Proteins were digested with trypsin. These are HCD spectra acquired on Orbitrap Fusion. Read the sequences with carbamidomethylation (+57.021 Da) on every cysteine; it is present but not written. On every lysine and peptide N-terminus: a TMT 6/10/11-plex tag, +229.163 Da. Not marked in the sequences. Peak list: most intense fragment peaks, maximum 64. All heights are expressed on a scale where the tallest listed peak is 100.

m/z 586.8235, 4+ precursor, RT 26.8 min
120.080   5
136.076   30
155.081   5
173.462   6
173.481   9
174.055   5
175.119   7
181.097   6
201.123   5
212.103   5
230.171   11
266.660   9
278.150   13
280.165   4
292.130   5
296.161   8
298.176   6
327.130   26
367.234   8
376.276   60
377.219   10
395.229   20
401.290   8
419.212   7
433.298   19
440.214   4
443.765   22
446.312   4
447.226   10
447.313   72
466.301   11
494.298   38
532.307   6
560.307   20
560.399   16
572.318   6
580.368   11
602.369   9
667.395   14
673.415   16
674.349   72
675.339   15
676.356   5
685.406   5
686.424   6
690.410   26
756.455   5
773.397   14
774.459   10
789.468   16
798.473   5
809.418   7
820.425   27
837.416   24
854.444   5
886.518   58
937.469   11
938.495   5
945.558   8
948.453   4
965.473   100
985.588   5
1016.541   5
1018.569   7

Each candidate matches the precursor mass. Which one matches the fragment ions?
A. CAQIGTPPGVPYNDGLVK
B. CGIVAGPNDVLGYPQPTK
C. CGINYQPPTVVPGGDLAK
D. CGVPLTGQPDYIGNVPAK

C - CGINYQPPTVVPGGDLAK. Per candidate, the matched b and y ions number 1 for A, 3 for B, 13 for C and 3 for D.

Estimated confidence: confident
Fragment ions: 965.473: b(6), 674.349: b(4), 447.313: y(2), 376.276: y(1), 886.518: y(7), 494.298: int PPTVV, 136.076: Imm-Y, 690.410: y(12)^2, 327.130: int PGGD, 837.416: b(5), 443.765: y(7)^2, 395.229: int PPTV, 560.307: b(3), 560.399: y(3), 789.468: y(6), 278.150: int PPT-H2O, 230.171: whole tag, 447.226: b(2), 296.161: int PPT, 809.418: a(5), 532.307: a(3), 298.176: int PTV, 201.123: int TV, 212.103: int PGG, 985.588: y(8), 292.130: int YQ, 155.081: int PG, 948.453: b(6)-NH3, 280.165: int PTV-H2O, 440.214: int PGGDL